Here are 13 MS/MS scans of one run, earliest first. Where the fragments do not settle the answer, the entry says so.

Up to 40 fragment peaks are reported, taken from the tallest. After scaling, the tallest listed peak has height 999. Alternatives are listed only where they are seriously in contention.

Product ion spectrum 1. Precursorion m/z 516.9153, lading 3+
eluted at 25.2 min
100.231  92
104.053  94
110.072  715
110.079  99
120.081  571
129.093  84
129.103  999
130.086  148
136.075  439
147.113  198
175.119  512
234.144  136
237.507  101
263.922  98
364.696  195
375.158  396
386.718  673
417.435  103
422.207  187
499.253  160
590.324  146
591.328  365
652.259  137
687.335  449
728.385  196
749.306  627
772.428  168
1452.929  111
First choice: TRDKGEIPDDMGSK - strong, 90%
Matched intensity: 41%
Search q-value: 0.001
Species: Homo sapiens
Order taken from the database: T1-E6, M11-G12
Peak assignments: [(104.053, "imm. M"), (129.103, "y1-H2O"), (130.086, "y1-NH3"), (147.113, "y1"), (234.144, "y2"), (375.158, "y7²⁺"), (422.207, "y4"), (652.259, "y6"), (687.335, "b6"), (749.306, "y7")]

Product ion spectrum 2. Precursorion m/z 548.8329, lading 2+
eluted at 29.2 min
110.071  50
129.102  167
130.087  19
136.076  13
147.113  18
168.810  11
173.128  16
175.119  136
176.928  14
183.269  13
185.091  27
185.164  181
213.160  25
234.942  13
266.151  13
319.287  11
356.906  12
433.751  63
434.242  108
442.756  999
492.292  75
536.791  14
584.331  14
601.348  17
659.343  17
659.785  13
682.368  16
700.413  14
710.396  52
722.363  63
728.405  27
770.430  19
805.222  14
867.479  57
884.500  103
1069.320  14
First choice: LVPSVNGVRR - very strong, 99%
Matched intensity: 75%
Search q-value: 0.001
Species: Homo sapiens
Order taken from the database: P3-S4, N6-R9
Peak assignments: [(175.119, "y1"), (185.091, "internal-PS"), (185.164, "a2"), (213.160, "b2"), (433.751, "y8-H2O²⁺"), (434.242, "y8-NH3²⁺"), (442.756, "y8²⁺"), (492.292, "y9²⁺"), (584.331, "y5-NH3"), (601.348, "y5"), (700.413, "y6"), (770.430, "y7-NH3"), (867.479, "y8-NH3"), (884.500, "y8")]

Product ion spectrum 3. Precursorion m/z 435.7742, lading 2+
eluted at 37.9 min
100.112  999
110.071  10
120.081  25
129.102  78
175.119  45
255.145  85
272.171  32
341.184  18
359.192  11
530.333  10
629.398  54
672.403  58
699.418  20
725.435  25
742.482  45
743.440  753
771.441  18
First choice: LQVLELR - strong, 85%
Matched intensity: 5%
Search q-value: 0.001
Species: Homo sapiens
Order taken from the database: L1-Q2, L4-L6
Peak assignments: [(175.119, "y1"), (530.333, "y4"), (629.398, "y5")]

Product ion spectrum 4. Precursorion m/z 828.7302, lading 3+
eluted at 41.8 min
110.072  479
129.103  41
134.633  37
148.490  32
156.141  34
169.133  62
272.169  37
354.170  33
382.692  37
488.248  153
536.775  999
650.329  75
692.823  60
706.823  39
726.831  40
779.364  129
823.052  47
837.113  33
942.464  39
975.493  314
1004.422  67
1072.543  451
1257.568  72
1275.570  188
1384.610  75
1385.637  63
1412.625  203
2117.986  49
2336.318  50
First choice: LMENMRNDIASHPPVEGSYAPR - strong, 90%
Matched intensity: 83%
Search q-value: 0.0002
Species: Homo sapiens
Order taken from the database: L1-D8, I9-S11, P14-V15, G17-A20, P21-R22
Peak assignments: [(110.072, "imm. H"), (272.169, "y2"), (488.248, "y9²⁺"), (536.775, "y10²⁺"), (650.329, "y6"), (706.823, "b12²⁺"), (779.364, "y7"), (823.052, "parent-NH3³⁺"), (975.493, "y9"), (1004.422, "b8"), (1072.543, "y10"), (1257.568, "b11-H2O"), (1275.570, "b11"), (1412.625, "b12")]

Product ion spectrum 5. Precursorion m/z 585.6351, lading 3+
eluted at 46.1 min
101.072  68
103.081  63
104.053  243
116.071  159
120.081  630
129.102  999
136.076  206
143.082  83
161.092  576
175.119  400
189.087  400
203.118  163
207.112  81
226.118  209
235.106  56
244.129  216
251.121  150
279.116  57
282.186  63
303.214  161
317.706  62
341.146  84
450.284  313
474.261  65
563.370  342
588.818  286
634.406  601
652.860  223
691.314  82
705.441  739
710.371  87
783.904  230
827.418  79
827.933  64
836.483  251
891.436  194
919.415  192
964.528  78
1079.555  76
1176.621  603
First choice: TSFDKPDQMAALFKR - very strong, 99%
Matched intensity: 76%
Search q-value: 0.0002
Species: Homo sapiens
Order taken from the database: none
Peak assignments: [(101.072, "imm. Q"), (104.053, "imm. M"), (120.081, "imm. F"), (143.082, "internal-AA"), (161.092, "a2"), (175.119, "y1"), (189.087, "b2"), (207.112, "internal-SF-CO"), (235.106, "internal-SF"), (244.129, "internal-DK"), (282.186, "y4²⁺"), (303.214, "y2"), (317.706, "y5²⁺"), (341.146, "internal-PDQ"), (450.284, "y3"), (474.261, "y8-NH3²⁺"), (563.370, "y4"), (588.818, "y10²⁺"), (634.406, "y5"), (652.860, "y11²⁺"), (705.441, "y6"), (710.371, "y12²⁺"), (783.904, "y13²⁺"), (827.418, "y14²⁺"), (836.483, "y7"), (919.415, "b8"), (964.528, "y8"), (1079.555, "y9"), (1176.621, "y10")]

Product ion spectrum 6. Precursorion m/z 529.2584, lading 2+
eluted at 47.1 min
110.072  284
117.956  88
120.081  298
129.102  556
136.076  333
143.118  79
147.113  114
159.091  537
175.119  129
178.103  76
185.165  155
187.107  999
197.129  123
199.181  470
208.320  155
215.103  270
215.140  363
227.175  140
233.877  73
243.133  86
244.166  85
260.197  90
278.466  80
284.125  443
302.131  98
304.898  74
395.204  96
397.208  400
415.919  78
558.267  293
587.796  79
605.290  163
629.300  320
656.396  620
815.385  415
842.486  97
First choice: LEWAYGYR - very strong, 99%
Matched intensity: 29%
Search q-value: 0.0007
Species: Homo sapiens
Order taken from the database: L1-E2, G6-Y7
Peak assignments: [(136.076, "imm. Y"), (159.091, "imm. W"), (175.119, "y1"), (215.140, "a2"), (243.133, "b2"), (395.204, "y3"), (558.267, "y4"), (629.300, "y5"), (815.385, "y6")]

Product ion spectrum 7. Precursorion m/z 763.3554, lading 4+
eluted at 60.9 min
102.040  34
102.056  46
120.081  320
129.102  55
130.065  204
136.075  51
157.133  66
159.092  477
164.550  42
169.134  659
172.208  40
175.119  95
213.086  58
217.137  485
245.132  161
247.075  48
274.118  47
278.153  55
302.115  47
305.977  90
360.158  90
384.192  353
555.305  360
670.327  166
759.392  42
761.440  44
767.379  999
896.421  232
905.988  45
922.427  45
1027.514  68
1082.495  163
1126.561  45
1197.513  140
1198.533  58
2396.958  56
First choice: LMDFAIERGDTEGTFGLDWEPDSGHVR - strong, 90%
Matched intensity: 70%
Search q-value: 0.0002
Species: Homo sapiens
Order taken from the database: L1-M2, F4-D18, S23-V26
Peak assignments: [(102.056, "imm. E"), (120.081, "imm. F"), (159.092, "imm. W"), (175.119, "y1"), (213.086, "internal-PD"), (217.137, "a2"), (245.132, "b2"), (247.075, "internal-MD"), (274.118, "internal-DW-CO"), (278.153, "y5²⁺"), (302.115, "internal-DW"), (360.158, "b3"), (384.192, "y7²⁺"), (555.305, "y5"), (670.327, "y6"), (767.379, "y7"), (896.421, "y8"), (1082.495, "y9")]

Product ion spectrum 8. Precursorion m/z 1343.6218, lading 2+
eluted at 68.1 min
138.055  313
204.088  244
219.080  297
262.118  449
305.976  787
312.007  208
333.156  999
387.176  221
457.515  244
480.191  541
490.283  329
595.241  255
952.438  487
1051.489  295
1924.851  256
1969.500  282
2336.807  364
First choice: NFAM(ox)IGLGC(cam)GEGGEIIVTDMDTIEK - strong, 90%
Matched intensity: 52%
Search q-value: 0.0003
Species: Homo sapiens
Order taken from the database: N1-F2, I5-I16, T18-D21, T22-K25
Peak assignments: [(219.080, "internal-AM(ox)"), (262.118, "b2"), (333.156, "b3"), (480.191, "b4"), (490.283, "y4"), (952.438, "y8"), (1051.489, "y9")]

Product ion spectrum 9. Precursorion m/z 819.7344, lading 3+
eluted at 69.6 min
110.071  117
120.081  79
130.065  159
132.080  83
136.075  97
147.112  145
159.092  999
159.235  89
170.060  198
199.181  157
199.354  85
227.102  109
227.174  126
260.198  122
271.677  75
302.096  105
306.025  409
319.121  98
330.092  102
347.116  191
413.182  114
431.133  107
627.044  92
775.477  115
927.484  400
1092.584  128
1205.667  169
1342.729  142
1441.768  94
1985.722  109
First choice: WC(cam)EQPEWVHIDTTPFASLLK - strong, 90%
Matched intensity: 64%
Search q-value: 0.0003
Species: Homo sapiens
Order taken from the database: W1-C2, E3-Q4, P5-V8, D11-T13, P14-L18
Peak assignments: [(110.071, "imm. H"), (120.081, "imm. F"), (147.112, "y1"), (159.092, "imm. W"), (199.181, "internal-LL-CO"), (227.102, "internal-PE"), (227.174, "internal-LL"), (260.198, "y2"), (319.121, "a2"), (347.116, "b2"), (413.182, "internal-PEW"), (775.477, "y7"), (927.484, "y16²⁺"), (1092.584, "y10"), (1205.667, "y11"), (1342.729, "y12")]

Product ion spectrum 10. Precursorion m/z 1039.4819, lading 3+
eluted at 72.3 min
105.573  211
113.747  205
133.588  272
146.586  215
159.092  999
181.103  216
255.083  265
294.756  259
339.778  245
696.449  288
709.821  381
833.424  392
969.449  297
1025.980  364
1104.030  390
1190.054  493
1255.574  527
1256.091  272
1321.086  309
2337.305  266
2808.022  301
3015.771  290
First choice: AFAWMMGDGVLYGALDC(cam)GRPDSLLSEER - strong, 90%
Matched intensity: 56%
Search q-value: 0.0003
Species: Homo sapiens
Order taken from the database: A1-W4, G7-D8, G9-V10, Y12-D16, C17-D21, S22-R28
Peak assignments: [(159.092, "imm. W"), (709.821, "y12²⁺"), (833.424, "y7"), (969.449, "y17²⁺"), (1025.980, "y18²⁺"), (1104.030, "y20²⁺"), (1190.054, "y22²⁺"), (1255.574, "y23²⁺"), (1321.086, "y24²⁺")]

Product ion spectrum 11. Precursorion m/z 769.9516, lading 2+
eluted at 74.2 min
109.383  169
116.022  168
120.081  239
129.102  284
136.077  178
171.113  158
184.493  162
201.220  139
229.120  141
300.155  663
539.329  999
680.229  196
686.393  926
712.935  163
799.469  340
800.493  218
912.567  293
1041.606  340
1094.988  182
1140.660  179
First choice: LGEVVELLFPPVAR - very strong, 99%
Matched intensity: 67%
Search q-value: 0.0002
Species: Homo sapiens
Order taken from the database: L1-G2, P10-R14
Peak assignments: [(120.081, "imm. F"), (171.113, "b2"), (300.155, "b3"), (539.329, "y5"), (686.393, "y6"), (799.469, "y7"), (912.567, "y8"), (1041.606, "y9"), (1140.660, "y10")]

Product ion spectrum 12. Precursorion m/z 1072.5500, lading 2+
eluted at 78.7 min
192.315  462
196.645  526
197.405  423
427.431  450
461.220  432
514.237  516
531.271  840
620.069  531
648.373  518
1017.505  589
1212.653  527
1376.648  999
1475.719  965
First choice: LAGQEGLVEMVLLMEPGAMR - weak, 60%
Peak assignments: [(514.237, "y5-NH3"), (531.271, "y5"), (1017.505, "y9"), (1376.648, "y12"), (1475.719, "y13")]

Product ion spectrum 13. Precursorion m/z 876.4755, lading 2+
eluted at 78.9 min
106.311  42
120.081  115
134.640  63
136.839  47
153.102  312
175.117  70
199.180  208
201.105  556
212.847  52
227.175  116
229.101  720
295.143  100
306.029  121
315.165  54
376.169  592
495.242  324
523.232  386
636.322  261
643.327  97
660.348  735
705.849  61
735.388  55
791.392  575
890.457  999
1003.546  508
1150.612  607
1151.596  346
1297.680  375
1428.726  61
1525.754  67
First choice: ILPMFFIVMPGMISR - very strong, 99%
Matched intensity: 80%
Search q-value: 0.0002
Species: Homo sapiens
Order taken from the database: P10-S14
Peak assignments: [(120.081, "imm. F"), (175.117, "y1"), (199.180, "a2"), (201.105, "internal-PM-CO"), (227.175, "b2"), (229.101, "internal-PM"), (295.143, "internal-FF"), (376.169, "internal-PMF"), (636.322, "internal-PMFFI"), (643.327, "y6-NH3"), (660.348, "y6"), (705.849, "y12-H2O²⁺"), (735.388, "internal-PMFFIV"), (791.392, "y7"), (890.457, "y8"), (1003.546, "y9"), (1150.612, "y10"), (1297.680, "y11"), (1428.726, "y12"), (1525.754, "y13")]

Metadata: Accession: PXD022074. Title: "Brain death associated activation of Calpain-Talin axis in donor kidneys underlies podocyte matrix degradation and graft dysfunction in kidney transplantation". Sampled organism(s): Homo sapiens. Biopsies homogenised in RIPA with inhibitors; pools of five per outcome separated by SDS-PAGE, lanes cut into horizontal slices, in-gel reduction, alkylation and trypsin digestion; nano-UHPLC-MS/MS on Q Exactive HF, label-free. Recorded for this sample: run type: fraction series; material: kidney cortex biopsy, pooled; fraction: gel slice 07. Protease for the digest: trypsin. Instrument = Q Exactive HF.